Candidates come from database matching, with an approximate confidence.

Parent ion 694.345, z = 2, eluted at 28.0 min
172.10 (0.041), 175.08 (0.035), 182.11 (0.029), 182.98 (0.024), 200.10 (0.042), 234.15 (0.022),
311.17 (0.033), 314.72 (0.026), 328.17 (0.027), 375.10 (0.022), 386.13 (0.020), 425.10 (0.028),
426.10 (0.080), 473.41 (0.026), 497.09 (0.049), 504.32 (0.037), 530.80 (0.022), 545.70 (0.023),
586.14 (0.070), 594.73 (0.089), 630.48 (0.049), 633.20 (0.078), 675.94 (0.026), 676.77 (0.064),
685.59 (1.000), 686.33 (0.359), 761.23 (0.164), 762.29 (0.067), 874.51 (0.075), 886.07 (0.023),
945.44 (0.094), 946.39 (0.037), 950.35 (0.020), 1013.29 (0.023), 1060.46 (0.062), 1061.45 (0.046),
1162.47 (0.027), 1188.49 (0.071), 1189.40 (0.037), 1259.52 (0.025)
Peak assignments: 685.59 -> prec-H2O++, 686.33 -> prec-NH3++, 761.23 -> y6, 945.44 -> y8, 594.73 -> y10++, 426.10 -> b4-NH3, 633.20 -> y5, 874.51 -> y7, 1188.49 -> y10, 762.29 -> y6 13C, 1060.46 -> y9, 497.09 -> b5-NH3, 630.48 -> y11++, 1061.45 -> y9 13C, 200.10 -> b2, 172.10 -> a2, 946.39 -> y8 13C, 1189.40 -> y10 13C, 504.32 -> y4, 175.08 -> y1, 311.17 -> b3-NH3, 182.11 -> b2-H2O, 425.10 -> b4-H2O, 328.17 -> b3, 473.41 -> y8++, 1259.52 -> y11, 1013.29 -> b9, 375.10 -> y3, 530.80 -> y9++
Rank 1: QAQDAIKEEAER [99%]
PTMs: none; Elemental formula: C56H94N18O23; Calculated monoisotopic mass: 1386.6739 Da; Matched intensity: 89%; Bond coverage: 10 of 11; Source protein: Small ribosomal subunit protein uS2 (rpsB, D6GRX9); Measured neutral mass: 1386.675 Da

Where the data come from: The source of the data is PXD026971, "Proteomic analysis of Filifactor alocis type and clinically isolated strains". The analysed material came from Filifactor alocis. Proteins were digested with trypsin. Fragment spectra were generated by HCD and measured on Orbitrap Fusion. Fragments were measured at unit resolution, so match them within 0.5 m/z.